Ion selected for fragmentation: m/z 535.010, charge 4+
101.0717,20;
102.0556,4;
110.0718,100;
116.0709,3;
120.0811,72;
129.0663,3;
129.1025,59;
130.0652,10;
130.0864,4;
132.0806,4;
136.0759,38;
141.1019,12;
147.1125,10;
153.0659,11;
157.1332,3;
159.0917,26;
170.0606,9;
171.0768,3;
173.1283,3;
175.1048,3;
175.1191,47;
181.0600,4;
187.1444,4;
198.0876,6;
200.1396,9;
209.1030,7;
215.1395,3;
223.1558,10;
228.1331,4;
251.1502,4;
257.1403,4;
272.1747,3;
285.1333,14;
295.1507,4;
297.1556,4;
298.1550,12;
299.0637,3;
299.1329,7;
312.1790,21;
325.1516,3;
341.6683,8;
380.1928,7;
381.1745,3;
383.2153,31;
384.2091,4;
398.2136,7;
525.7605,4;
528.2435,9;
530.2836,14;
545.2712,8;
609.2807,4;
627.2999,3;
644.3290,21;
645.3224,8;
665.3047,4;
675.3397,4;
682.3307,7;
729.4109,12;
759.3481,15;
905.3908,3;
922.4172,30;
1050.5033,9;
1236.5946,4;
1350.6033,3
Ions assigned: 175.12 y1 | 312.18 y2 | 383.22 y3 | 530.28 y4 | 644.33 y5 | 759.35 y6 | 922.42 y7 | 1050.50 y8 | 525.76 y8++ | 1236.59 y9 | 675.34 y10++ | 545.27 y12+++ | 609.28 b14+++ | 295.15 y2-NH3 | 627.30 y5-NH3 | 905.39 y7-NH3 | 209.10 internal-AH | 223.16 internal-HI-CO | 251.15 internal-HI | 257.14 internal-FH-CO | 285.13 internal-FH | 110.07 imm(H) | 120.08 imm(F) | 136.08 imm(Y) | 159.09 imm(W)
First choice: (ac)-M(ox)NTVFHIWKYDNFAHR (confidence 99%)
Modified residues: acetylation on the N-terminus and oxidation on M1; Cleavages seen: 11 of 15; Protein's organism: Homo sapiens; Observed mass: 2136.011 Da

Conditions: Sampled organism(s): Homo sapiens. Experimental condition: material: peripheral blood mononuclear cells; treatment: inflammatory stimulation; extract: cytoplasmic protein fraction; method: Q Exactive, shotgun LC-MS/MS. The protease used was trypsin. For these spectra the fragmentation method was HCD.